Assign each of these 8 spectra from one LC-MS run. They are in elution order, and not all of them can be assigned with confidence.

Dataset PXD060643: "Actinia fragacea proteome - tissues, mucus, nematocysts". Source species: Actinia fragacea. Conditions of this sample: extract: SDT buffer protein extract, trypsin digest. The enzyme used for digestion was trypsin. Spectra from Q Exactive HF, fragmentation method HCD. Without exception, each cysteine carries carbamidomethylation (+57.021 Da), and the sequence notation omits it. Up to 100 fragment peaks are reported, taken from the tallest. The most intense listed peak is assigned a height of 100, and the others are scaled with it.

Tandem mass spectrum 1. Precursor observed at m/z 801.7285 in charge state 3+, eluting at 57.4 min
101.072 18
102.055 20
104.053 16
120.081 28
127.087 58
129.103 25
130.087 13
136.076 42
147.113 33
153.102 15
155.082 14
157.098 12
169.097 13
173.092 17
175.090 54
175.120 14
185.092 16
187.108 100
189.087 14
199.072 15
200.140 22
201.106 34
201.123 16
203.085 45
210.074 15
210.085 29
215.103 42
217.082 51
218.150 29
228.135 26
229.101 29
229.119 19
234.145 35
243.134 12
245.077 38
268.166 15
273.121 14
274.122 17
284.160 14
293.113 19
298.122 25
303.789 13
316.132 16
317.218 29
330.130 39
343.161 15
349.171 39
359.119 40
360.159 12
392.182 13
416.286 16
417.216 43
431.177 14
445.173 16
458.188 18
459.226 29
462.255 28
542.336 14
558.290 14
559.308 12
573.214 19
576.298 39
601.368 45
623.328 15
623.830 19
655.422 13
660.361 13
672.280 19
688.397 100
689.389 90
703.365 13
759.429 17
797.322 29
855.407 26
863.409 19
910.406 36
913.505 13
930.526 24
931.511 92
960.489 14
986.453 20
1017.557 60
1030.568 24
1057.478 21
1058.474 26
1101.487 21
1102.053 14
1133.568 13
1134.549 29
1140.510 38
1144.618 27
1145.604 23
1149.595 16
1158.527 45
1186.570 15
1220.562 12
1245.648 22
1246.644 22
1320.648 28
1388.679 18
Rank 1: AMAE[Methyl]EQHVFTPMSELSGQVVAK
How sure: 35%
Competing matches: AMAEE[Methyl]QHVFTPMSELSGQVVAK 35%
Peak assignments for the leading candidate:
688.397  y7
1017.557  y10
175.090  a2
1158.527  b10
203.085  b2
601.368  y6
1140.510  b10-18
910.406  b8
147.113  y1
317.218  y3
218.150  y2
120.081  immonium F
1058.474  b9 isotope
298.122  internal PMS-18
129.103  y1-18
930.526  y9
1246.644  y12 isotope
200.140  y2-18
1245.648  y12
1057.478  b9
102.055  immonium E
623.830  y12(2+) isotope
101.072  immonium Q
274.122  b3
201.123  y2-17
316.132  internal PMS
416.286  y4
104.053  immonium M
445.173  internal PMSE
623.328  y12(2+)
273.121  internal SGQ
913.505  y9-17
130.087  y1-17

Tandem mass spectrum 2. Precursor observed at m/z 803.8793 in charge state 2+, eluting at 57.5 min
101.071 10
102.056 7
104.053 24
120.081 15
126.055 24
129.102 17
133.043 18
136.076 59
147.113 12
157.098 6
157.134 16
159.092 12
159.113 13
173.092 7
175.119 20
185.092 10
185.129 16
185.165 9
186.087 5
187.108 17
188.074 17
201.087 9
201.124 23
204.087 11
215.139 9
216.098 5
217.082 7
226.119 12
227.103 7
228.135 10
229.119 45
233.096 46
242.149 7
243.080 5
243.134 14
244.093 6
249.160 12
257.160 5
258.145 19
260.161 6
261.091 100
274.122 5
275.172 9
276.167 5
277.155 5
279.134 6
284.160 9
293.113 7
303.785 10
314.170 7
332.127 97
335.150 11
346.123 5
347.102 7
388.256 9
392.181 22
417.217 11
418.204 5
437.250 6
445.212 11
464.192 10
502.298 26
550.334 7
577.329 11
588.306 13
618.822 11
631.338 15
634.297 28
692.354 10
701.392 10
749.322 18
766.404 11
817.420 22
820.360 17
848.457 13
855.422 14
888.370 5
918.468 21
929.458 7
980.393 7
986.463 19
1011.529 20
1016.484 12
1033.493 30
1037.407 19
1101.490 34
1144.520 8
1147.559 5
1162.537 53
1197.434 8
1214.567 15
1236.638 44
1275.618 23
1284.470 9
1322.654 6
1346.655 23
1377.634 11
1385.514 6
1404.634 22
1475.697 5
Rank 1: MEALEDTWENLQK
How sure: 99%
Peak assignments:
261.091  b2
332.127  b3
1162.537  y9
233.096  a2
1033.493  y8
502.298  y4
104.053  immonium M
1275.618  y10
1346.655  y11
817.420  y6
918.468  y7
258.145  y2-17
129.102  y1-18
631.338  y5
159.092  immonium W
147.113  y1
445.212  b4
417.217  a4
101.071  immonium Q
275.172  y2
388.256  y3
1144.520  y9-18
102.056  immonium E
314.170  internal EAL
1475.697  y12
257.160  y2-18
243.080  b2-18
346.123  internal EDT

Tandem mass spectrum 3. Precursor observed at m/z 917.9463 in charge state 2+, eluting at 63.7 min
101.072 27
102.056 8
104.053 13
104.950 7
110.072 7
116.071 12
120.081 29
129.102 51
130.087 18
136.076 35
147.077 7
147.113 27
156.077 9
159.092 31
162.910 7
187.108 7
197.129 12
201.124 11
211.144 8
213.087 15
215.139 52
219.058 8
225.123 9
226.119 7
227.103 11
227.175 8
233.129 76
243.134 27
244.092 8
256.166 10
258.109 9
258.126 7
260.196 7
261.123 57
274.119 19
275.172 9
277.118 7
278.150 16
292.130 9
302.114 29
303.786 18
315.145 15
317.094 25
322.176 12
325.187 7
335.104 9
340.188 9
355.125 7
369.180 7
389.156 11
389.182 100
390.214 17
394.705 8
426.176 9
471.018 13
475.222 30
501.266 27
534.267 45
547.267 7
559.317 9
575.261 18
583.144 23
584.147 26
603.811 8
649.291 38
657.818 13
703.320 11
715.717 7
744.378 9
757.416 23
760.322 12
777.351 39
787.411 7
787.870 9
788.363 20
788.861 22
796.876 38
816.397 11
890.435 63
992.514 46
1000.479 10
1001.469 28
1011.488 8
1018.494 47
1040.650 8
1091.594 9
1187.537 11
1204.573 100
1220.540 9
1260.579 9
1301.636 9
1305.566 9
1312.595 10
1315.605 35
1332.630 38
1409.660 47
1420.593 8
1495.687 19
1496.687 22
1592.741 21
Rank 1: unidentified

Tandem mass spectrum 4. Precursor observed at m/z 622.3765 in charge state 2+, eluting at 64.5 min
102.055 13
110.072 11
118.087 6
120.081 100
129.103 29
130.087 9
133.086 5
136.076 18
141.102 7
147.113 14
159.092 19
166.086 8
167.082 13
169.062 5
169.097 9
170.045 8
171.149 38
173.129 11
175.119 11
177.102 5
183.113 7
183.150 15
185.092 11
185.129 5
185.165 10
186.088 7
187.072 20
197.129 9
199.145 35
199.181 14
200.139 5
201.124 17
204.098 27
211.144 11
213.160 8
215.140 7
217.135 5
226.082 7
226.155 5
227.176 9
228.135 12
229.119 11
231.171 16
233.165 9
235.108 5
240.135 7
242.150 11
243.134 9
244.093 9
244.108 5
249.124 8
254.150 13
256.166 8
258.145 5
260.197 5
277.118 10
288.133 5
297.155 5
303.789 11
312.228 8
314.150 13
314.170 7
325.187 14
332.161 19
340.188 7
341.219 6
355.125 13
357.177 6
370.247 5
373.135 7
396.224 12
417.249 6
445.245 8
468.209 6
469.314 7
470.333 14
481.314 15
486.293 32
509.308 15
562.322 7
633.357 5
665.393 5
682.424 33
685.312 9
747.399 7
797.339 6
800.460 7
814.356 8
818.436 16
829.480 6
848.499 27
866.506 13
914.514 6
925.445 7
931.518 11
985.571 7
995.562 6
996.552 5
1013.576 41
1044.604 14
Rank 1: KQLVNVPSFIV
How sure: 99%
Peak assignments:
120.081  immonium F
1013.576  b9
682.424  b6
848.499  b8-18
332.161  internal PSF
231.171  y2
314.150  internal PSF-18
866.506  b8
213.160  y2-18
445.245  internal PSFI
469.314  b4
562.322  y5
240.135  b2-17
995.562  b9-18
118.087  y1
341.219  internal QLV
996.552  b9-17
370.247  b3
665.393  b6-17

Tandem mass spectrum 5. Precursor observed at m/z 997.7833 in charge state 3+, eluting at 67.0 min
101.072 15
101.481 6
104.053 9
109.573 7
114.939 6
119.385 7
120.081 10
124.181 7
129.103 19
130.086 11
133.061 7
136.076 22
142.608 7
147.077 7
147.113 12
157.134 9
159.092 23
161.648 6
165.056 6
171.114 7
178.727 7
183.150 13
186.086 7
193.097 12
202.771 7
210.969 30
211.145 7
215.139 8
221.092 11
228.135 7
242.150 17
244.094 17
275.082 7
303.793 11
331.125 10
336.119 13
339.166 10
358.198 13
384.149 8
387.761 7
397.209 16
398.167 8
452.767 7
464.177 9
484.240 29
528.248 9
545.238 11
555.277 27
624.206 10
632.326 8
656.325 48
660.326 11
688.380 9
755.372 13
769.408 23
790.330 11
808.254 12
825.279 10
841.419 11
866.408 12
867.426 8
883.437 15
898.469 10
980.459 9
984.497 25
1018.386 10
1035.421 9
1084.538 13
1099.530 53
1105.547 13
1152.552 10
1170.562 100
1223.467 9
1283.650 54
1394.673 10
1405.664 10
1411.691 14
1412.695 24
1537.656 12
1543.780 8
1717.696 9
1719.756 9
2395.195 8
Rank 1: GYDQCNSPLGMENLQ[Deamidated]IADSQITASSYK
How sure: 45%
Competing matches: GYDQCNSPLGMENLQIADSQITASSYK as its M+1 isotope 20%; GYDQCNSPLGMEN[Deamidated]LQIADSQITASSYK 20%
Peak assignments for the leading candidate:
1170.562  y11
1283.650  y12
1099.530  y10
656.325  y6
484.240  y4
555.277  y5
984.497  y9
1412.695  y13
769.408  y7
136.076  immonium Y
129.103  y1-18
244.094  internal DQ
242.150  internal QI
397.209  y3
101.072  immonium Q
183.150  internal PL-28
336.119  b3
193.097  a2
808.254  b7-17
147.113  y1
130.086  y1-17
221.092  b2
1394.673  y13-18
1018.386  b9-17
331.125  internal DSQ
825.279  b7
1152.552  y11-18
624.206  b5
464.177  b4
528.248  internal PLGME
1035.421  b9
104.053  immonium M
1223.467  b11
215.139  internal IT
275.082  internal CN
211.145  internal PL
171.114  internal LG
147.077  y2-17(2+)
228.135  internal NL

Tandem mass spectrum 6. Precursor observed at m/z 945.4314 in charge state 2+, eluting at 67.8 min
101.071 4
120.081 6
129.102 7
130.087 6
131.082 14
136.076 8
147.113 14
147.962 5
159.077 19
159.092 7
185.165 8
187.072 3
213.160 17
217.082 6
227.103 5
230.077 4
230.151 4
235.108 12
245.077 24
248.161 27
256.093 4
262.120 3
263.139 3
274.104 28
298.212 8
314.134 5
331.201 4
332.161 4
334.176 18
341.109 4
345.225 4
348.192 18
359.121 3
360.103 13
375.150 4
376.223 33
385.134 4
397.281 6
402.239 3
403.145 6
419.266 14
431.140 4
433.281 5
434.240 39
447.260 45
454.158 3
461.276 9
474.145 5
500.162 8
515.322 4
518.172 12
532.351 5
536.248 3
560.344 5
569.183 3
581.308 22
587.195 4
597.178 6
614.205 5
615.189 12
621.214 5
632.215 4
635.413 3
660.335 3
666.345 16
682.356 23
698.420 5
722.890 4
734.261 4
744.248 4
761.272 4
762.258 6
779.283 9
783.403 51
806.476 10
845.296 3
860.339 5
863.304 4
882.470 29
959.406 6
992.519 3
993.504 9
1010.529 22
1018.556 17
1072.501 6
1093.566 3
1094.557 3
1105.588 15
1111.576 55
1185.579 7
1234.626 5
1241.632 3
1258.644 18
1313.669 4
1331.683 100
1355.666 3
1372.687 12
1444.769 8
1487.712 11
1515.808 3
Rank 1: SADEDNFTQVTTFWTK
How sure: 99%
Peak assignments:
1111.576  y9
783.403  y6
434.240  y3
882.470  y7
274.104  b3
248.161  y2
245.077  internal DE
682.356  y5
581.308  y4
1010.529  y8
159.077  b2
1258.644  y10
131.082  a2
147.113  y1
360.103  internal DED
615.189  b6-17
518.172  b5
1372.687  y11
1487.712  y12
779.283  b7
993.504  y8-17
500.162  b5-18
129.102  y1-18
159.092  immonium W
120.081  immonium F
403.145  b4
217.082  internal DE-28
130.087  y1-17
762.258  b7-17
474.145  internal DEDN
614.205  b6-18
761.272  b7-18
230.151  y2-18
101.071  immonium Q
632.215  b6
256.093  b3-18
341.109  internal EDN-18
385.134  b4-18
230.077  internal DN
431.140  internal ADED
863.304  b8-17
375.150  a4
536.248  internal TTFW
1094.557  y9-17
992.519  y8-18
1093.566  y9-18
1355.666  y11-17
359.121  internal EDN
187.072  internal AD
262.120  internal NF

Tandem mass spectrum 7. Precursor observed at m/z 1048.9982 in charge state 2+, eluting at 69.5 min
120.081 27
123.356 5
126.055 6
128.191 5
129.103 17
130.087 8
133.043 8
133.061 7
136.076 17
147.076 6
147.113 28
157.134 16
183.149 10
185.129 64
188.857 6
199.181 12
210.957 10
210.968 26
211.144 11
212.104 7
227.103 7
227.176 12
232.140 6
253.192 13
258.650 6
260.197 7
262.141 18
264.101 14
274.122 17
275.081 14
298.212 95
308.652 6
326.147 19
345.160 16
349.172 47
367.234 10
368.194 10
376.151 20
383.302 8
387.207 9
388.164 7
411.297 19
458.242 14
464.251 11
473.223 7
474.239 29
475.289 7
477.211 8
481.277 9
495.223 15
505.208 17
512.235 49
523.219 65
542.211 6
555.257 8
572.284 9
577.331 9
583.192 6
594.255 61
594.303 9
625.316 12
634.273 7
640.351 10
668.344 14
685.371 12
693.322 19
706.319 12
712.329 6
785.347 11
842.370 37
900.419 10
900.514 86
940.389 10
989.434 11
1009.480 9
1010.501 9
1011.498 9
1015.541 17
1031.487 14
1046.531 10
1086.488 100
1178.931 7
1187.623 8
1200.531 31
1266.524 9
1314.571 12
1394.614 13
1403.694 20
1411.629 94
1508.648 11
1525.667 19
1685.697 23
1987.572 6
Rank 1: ALLLCNPNNPFGCIYSDK as its M+1 isotope
How sure: 99%
Peak assignments:
1086.488  y9
298.212  b3
1411.629  y12
185.129  b2
512.235  y4
349.172  y3
842.370  y7
1200.531  y10
147.113  y1
120.081  immonium F
1685.697  y14
411.297  b4
1525.667  y13
326.147  internal NPN
262.141  y2
136.076  immonium Y
129.103  y1-18
274.122  internal LC
157.134  a2
668.344  b6-17
275.081  internal CN
1394.614  y12-17
625.316  y5
199.181  internal LL-28
227.176  internal LL
706.319  y12(2+)
685.371  b6
1314.571  y11
785.347  y6
1508.648  y13-17
989.434  y8
387.207  internal LLC
1011.498  b9 isotope
1010.501  b9
130.087  y1-17
383.302  a4
133.043  immonium C(cam)
388.164  internal LCN
212.104  internal NP

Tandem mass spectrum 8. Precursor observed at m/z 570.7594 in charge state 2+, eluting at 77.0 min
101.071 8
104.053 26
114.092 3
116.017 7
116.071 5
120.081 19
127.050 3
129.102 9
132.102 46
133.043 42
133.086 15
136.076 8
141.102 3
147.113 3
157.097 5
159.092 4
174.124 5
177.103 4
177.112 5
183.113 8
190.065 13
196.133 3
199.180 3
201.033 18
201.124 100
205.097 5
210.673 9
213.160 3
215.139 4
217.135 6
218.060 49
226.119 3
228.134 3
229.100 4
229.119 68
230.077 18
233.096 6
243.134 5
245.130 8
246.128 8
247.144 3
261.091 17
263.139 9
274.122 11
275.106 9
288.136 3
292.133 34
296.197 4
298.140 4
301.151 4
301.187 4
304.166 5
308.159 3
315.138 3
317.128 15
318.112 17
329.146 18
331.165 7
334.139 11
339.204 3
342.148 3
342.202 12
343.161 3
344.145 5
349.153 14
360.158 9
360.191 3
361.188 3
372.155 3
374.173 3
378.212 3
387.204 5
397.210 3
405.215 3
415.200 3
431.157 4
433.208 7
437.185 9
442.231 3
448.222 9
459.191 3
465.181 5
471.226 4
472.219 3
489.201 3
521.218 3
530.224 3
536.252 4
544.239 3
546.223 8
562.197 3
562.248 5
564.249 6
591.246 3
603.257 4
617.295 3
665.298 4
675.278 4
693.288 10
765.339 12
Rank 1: DLMEGFVGCI
How sure: 99%
Peak assignments:
201.124  a2
229.119  b2
132.102  y1
133.043  immonium C(cam)
292.133  y2
104.053  immonium M
120.081  immonium F
318.112  internal MEG
317.128  internal VGC
349.153  y3
334.139  internal EGF
274.122  y2-18
693.288  b6
360.158  b3
448.222  y4
546.223  b5
433.208  internal EGFV
562.248  precursor-17(2+)
304.166  internal GFV
465.181  internal MEGF
665.298  a6
675.278  b6-18
374.173  internal LME
489.201  b4
114.092  y1-18
361.188  internal GFVG
342.148  b3-18